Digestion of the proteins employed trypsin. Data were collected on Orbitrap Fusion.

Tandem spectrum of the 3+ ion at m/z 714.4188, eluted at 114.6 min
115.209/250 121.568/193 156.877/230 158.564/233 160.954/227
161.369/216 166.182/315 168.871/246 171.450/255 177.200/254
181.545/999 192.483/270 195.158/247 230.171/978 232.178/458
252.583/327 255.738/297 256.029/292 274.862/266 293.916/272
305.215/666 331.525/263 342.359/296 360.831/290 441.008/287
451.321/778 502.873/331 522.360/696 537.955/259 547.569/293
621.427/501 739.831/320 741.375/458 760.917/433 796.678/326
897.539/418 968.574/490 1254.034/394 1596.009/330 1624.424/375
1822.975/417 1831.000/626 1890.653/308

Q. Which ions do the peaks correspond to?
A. [(305.215, "cleaved tag"), (451.321, "y1"), (522.360, "y2"), (621.427, "y3"), (741.375, "b4"), (760.917, "b8^2"), (897.539, "y5"), (968.574, "y6")]

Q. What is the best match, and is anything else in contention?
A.
1. (tmtpro)-TYGDK(tmtpro)AFEVAK(tmtpro) [0.99]